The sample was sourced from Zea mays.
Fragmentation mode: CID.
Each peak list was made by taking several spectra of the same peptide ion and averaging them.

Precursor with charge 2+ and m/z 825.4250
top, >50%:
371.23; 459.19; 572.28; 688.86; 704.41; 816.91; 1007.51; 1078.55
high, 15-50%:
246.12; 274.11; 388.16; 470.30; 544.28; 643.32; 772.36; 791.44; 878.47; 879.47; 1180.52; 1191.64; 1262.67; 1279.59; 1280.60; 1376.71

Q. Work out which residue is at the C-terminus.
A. Arginine, R.

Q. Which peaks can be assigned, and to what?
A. y3 = 371.23, y4 = 470.30, y6 = 704.41, y7 = 791.44, y8 = 878.47, y9 = 1007.51, y10 = 1078.55, y11 = 1191.64, y12 = 1262.67, y13 = 1376.71, y13^2 = 688.86, b2 = 274.11, b3 = 388.16, b4 = 459.19, b5 = 572.28, b6 = 643.32, b7 = 772.36, b11 = 1180.52, b12 = 1279.59, a2 = 246.12, a5 = 544.28, p-17^2 = 816.91, y8 M+1 = 879.47, b12 M+1 = 1280.60

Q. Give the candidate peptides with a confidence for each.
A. C[Carbamidomethyl]INALAESSPHVPVR (prob. 99%)

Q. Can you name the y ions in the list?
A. y3, y4, y6, y7, y8, y9, y10, y11, y12 and y13.

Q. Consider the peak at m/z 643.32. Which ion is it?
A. For m/z 643.32, the assignment is b6: the first 6 residues (CINALA), charge 1+.